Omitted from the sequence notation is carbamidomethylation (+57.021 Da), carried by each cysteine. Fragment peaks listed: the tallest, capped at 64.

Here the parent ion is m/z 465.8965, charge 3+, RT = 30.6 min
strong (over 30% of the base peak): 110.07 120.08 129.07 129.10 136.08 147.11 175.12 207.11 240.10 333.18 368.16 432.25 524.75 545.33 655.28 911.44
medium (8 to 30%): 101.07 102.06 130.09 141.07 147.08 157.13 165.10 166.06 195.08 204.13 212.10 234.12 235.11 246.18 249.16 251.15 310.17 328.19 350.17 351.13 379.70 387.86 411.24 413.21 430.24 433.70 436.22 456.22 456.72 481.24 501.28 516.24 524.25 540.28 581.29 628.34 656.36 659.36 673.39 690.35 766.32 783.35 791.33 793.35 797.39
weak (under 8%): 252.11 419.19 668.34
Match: AYLHNEQEHVR
Probability correct: 99%
Modifications: none; Molecular formula: C60H90N20O19; Backbone bonds with an ion: 8 of 10; From protein: Serine/threonine-protein kinase LMTK2 (Lmtk2, Q3TYD6); Protein's organism: Mus musculus; Neutral mass: 1394.668 Da
Marked peaks: 101.07 immonium Q, 102.06 immonium E, 110.07 immonium H, 136.08 immonium Y, 175.12 y1, 207.11 a2, 234.12 b4-H2O(2+), 235.11 b2, 350.17 y8(3+), 387.86 y9(3+), 411.24 y3, 456.22 y7(2+), 516.24 y8-NH3(2+), 524.75 y8(2+), 540.28 y4, 581.29 y9(2+), 668.34 y5, 797.39 y6, 911.44 y7
Another precursor seems to contribute: EQQLVGEK (2+), giving 147.11 y1, 333.18 y3, 432.25 y4, 545.33 y5, 673.39 y6

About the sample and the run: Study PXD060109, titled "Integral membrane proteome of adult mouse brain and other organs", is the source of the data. The analysed material came from Mus musculus. Experimental condition: genotype: wild type; material: forebrain; extract: integral membrane fraction (carbonate-extracted); time: adult. The digest was prepared with trypsin.